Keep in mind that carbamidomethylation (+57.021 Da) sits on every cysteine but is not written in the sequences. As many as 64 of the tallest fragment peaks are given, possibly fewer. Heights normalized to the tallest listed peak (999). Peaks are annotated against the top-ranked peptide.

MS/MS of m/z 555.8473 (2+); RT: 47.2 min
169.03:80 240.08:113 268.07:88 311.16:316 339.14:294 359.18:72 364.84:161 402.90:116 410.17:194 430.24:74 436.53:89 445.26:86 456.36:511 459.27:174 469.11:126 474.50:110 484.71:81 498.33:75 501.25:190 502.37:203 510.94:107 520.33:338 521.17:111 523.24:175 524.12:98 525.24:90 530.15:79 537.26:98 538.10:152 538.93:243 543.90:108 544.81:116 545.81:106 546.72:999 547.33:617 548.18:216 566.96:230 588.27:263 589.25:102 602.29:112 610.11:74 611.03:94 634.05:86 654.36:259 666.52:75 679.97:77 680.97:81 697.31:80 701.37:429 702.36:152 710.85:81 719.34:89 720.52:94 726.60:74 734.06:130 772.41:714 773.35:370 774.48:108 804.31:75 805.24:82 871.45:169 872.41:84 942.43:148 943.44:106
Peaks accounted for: 359.18 y3 | 430.24 y4 | 501.25 y5 | 588.27 y6 | 701.37 y7 | 772.41 y8 | 871.45 y9 | 942.43 y10 | 520.33 y11++ | 169.03 b2 | 240.08 b3 | 339.14 b4 | 410.17 b5 | 523.24 b6 | 311.16 a4 | 546.72 parent-H2O++ | 589.25 y6 13C | 702.36 y7 13C | 773.35 y8 13C | 872.41 y9 13C | 943.44 y10 13C
Peptide: APAVAISAALVK 99%
Chemical formula: C51H91N13O14; Monoisotopic mass: 1109.6808 Da; Error: -0.7 ppm; Matched intensity: 48%; Bond coverage: 9 of 11; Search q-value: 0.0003; Observed mass: 1109.680 Da

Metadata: Protease: trypsin. MS/MS fragmentation: CID. Low-resolution MS/MS; allow 0.5 m/z on fragment masses.